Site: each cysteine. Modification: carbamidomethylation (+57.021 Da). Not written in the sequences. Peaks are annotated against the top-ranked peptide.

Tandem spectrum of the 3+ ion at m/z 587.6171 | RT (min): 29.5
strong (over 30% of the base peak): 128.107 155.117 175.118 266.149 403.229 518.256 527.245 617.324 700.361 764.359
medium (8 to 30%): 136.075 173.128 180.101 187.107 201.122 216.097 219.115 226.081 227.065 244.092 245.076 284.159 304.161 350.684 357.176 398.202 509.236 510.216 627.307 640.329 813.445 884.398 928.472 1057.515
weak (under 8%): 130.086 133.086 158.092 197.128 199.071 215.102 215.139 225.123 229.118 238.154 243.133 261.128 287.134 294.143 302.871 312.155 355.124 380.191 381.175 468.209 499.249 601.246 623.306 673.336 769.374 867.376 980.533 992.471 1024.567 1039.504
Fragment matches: 175.118 y1, 304.161 y2, 403.229 y3, 518.256 y4, 617.324 y5, 764.359 y6, 992.471 y8, 284.159 b2, 398.202 b3, 527.245 b4, 640.329 b5, 769.374 b6, 884.398 b7, 158.092 y1-NH3, 287.134 y2-NH3, 700.361 y6-CH4SO, 813.445 y7-CH4SO, 928.472 y8-CH4SO, 1057.515 y9-CH4SO, 266.149 b2-H2O, 380.191 b3-H2O, 381.175 b3-NH3, 509.236 b4-H2O, 510.216 b4-NH3, 623.306 b5-NH3, 867.376 b7-NH3, 128.107 a1, 499.249 a4, 187.107 int(VD-CO), 201.122 int(DL-CO), 215.102 int(VD), 215.139 int(EI-CO), 216.097 int(NE-CO), 225.123 int(EI-H2O), 226.081 int(NE-H2O), 227.065 int(ED-H2O), 229.118 int(DL), 243.133 int(EI), 244.092 int(NE), 245.076 int(ED), 261.128 int(LM(ox)), 357.176 int(NEI)
Possible identities:
  (ac)-LQNEIEDLM(ox)VDVER (medium)
Neutral mass: 1759.829 Da

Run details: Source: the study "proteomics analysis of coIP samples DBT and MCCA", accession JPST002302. This sample is of Mus musculus origin. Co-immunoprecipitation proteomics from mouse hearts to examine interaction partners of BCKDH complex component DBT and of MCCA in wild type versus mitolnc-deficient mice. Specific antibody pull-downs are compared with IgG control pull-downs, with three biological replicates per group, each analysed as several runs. Sample conditions: treatment: anti-MCCA antibody pull-down. Enzyme: trypsin. Instrument: Q Exactive (fragmentation by HCD).